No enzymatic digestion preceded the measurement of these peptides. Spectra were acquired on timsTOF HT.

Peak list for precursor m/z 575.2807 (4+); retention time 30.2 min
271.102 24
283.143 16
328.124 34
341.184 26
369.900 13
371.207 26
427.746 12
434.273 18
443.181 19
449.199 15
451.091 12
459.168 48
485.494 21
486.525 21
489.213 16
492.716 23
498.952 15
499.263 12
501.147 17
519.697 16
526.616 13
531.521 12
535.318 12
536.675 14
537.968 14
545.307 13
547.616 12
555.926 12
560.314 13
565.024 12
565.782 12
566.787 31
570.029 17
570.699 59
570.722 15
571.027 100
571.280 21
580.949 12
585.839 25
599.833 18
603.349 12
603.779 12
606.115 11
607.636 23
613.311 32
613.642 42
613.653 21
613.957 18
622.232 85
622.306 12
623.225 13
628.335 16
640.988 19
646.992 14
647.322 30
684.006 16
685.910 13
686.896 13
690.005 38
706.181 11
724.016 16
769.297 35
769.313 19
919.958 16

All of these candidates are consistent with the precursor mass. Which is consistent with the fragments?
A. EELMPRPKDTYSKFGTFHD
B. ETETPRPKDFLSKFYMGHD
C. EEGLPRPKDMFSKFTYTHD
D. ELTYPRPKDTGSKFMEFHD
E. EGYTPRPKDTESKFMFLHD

ETETPRPKDFLSKFYMGHD, listed as B.

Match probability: 99%
Ion assignments:
y2 271.102
y3 328.124
y4 459.168
y5 622.232
y6 769.297
y7^2 449.199
y8^2 492.716
y14^3 580.949
y15^3 613.311
y16^3 646.992
y16^4 485.494
y17^3 690.005
b4-H2O 443.181
precursor-NH3^4 571.027
internal-PKD 341.184
precursor-NH3^4 13C 571.280
y15^3 13C 613.642
y16^3 13C 647.322